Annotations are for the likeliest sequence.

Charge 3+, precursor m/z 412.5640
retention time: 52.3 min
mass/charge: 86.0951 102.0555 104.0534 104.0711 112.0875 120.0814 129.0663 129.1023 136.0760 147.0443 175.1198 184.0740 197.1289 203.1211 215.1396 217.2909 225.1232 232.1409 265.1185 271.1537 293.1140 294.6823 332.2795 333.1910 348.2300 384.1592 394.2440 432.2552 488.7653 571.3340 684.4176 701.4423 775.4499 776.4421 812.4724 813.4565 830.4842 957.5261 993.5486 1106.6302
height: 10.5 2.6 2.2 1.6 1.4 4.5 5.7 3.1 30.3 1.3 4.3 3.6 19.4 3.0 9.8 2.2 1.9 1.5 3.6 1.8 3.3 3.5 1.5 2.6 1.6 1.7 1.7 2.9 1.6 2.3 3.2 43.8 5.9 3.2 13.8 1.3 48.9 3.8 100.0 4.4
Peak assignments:
m/z 86.0951: Imm-L/I
m/z 102.0555: a1
m/z 112.0875: Imm-R-NH3
m/z 136.0760: Imm-Y
m/z 175.1198: y1
m/z 215.1396: a2
m/z 225.1232: b2-H2O
m/z 232.1409: y2
m/z 265.1185: internal YE-CO
m/z 293.1140: internal YE
m/z 294.6823: y5^2
m/z 333.1910: y3
m/z 432.2552: y4
m/z 488.7653: y8-NH3^2
m/z 571.3340: y5-NH3
m/z 684.4176: y6-NH3
m/z 701.4423: y6
m/z 812.4724: y7-H2O
m/z 813.4565: y7-NH3
m/z 830.4842: y7
m/z 993.5486: y8
m/z 1106.6302: y9
Plausible peptides:
#1 EIYELRVTGR [firm, 99%]
Mods: none | Error: +2.6 ppm | Intensity explained: 81% | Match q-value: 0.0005 | Protein: CD109 antigen (CD109, Q6YHK3) | Position in protein: 100-109 | Organism: Homo sapiens | Precursor neutral mass: 1234.670 Da

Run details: The specimen is from Homo sapiens. Sample details: extract: MHC class I immunoprecipitated peptides. Digestion protocol: none (no protease). Source instrument: orbitrap.